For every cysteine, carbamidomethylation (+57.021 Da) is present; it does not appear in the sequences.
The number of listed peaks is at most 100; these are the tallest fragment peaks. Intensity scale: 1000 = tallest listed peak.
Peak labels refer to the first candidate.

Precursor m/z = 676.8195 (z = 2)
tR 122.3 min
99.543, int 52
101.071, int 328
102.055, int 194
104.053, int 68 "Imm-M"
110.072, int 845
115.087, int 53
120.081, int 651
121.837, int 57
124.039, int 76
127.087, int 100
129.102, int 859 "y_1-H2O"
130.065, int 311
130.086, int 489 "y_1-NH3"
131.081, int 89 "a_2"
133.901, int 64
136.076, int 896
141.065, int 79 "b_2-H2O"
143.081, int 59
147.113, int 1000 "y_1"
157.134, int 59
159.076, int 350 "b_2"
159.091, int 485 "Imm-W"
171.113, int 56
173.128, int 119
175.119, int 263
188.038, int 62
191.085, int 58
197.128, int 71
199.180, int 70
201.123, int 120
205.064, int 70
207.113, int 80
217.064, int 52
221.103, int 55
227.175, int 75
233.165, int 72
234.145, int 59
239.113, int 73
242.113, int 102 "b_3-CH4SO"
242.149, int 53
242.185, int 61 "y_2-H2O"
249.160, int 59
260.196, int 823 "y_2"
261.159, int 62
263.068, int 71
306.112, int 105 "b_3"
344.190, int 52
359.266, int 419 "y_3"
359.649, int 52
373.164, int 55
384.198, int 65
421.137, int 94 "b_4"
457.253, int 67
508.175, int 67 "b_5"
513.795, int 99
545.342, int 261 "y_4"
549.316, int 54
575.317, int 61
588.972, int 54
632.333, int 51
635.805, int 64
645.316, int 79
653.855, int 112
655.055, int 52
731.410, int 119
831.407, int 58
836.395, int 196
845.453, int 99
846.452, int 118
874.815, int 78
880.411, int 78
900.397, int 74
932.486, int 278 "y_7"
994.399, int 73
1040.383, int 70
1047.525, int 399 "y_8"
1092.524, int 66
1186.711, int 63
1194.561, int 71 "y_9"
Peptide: TGM(ox)DSNWWVLK (prob. 0.99)
Formula: C61H89N15O18S; Calculated mass: 1351.6231 Da; Error: +1.0 ppm; Intensity explained: 45%; Order not shown by the fragments: T1-G2, N6-W7

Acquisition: The analysed material came from Homo sapiens. Sample conditions: strain: LoVo. The enzyme used for digestion was trypsin. Fragmentation | HCD.